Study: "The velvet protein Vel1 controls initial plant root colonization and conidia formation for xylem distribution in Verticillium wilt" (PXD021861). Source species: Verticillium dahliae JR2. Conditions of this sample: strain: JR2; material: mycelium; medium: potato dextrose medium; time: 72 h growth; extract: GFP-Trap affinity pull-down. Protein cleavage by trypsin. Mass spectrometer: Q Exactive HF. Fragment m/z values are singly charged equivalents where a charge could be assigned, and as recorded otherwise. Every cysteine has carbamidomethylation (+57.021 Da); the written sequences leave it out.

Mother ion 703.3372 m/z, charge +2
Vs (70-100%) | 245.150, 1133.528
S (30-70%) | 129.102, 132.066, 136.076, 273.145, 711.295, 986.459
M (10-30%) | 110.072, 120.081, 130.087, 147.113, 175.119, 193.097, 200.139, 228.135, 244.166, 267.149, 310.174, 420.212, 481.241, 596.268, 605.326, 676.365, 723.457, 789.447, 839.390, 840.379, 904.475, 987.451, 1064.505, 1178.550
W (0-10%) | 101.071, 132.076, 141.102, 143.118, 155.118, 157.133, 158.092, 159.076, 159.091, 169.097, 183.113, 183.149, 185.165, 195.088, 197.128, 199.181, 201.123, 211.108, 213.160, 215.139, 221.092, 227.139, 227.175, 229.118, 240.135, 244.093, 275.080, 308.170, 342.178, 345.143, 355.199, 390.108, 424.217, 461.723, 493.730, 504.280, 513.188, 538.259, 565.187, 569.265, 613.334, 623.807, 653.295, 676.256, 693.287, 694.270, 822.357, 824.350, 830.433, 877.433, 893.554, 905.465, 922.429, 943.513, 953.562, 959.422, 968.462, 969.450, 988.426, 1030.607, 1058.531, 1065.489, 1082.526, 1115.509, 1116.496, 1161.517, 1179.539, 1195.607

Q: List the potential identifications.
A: NLNCDIATSLER - 0.99

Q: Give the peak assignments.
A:
ion	m/z
y6	676.37
a2	200.14
y10	1178.55
y1	175.12
y9	1064.51
y5	605.33
y7	789.45
y8	904.48
b2	228.14
y4	504.28
y10-NH3	1161.52
y1-NH3	158.09
b2-NH3	211.11
b3	342.18

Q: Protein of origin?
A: hydroxymethylglutaryl-CoA lyase (BJF96_g7960, A0AA45AJ15), residues 179 to 190; it is shared, with other genes numbering 1.

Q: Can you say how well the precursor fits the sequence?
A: With a calculated m/z of 703.3406, the error comes to -4.9 ppm.